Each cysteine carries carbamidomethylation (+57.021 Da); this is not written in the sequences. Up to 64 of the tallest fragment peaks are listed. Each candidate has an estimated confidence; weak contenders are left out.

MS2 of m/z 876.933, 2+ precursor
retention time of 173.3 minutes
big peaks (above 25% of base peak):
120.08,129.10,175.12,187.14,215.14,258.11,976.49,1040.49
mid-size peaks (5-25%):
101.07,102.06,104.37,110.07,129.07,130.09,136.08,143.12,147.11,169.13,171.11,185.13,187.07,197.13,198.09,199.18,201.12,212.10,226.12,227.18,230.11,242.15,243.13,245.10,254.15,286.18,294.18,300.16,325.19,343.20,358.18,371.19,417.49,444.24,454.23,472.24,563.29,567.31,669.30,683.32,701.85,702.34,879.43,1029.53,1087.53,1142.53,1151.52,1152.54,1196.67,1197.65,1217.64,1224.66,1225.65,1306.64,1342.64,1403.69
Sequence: TIAGEIQPM[Oxidation]LCGTAFK
P(correct): 0.99
Molecular formula: C76H125N19O24S2
Monoisotopic mass: 1751.8586 Da
Bonds covered: 8 of 15
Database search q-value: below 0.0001
Taxon: Bordetella bronchiseptica
Observed mass: 1751.851 Da
Order not fixed by the main ion series: T1-I2, I6-Q7, P8-L10, C11-A14
What each peak is:
| m/z | ion |
|---|---|
| 147.11 | y1 |
| 294.18 | y2 |
| 683.32 | y6 |
| 1040.49 | y9 |
| 215.14 | b2 |
| 286.18 | b3 |
| 343.20 | b4 |
| 472.24 | b5 |
| 129.10 | y1-H2O |
| 130.09 | y1-NH3 |
| 976.49 | y9-CH4SO |
| 1151.52 | y10-NH3 |
| 1217.64 | y11-CH4SO |
| 1403.69 | y13-CH4SO |
| 197.13 | b2-H2O |
| 325.19 | b4-H2O |
| 454.23 | b5-H2O |
| 567.31 | b6-H2O |
| 187.14 | a2 |
| 444.24 | a5 |
| 212.10 | internal-GTA-H2O |
| 230.11 | internal-GTA |
| 242.15 | internal-IAG |
| 258.11 | internal-AGE |
| 300.16 | internal-GEI |
| 358.18 | internal-PM[Oxidation]L |
| 371.19 | internal-EIQ |
| 101.07 | immonium Q |
| 102.06 | immonium E |
| 120.08 | immonium F |

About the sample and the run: Material from Bordetella bronchiseptica was analysed. Sample details: material: cells; medium: Stainer-Scholte medium. The protease used was trypsin. The instrument in this experiment was Q Exactive.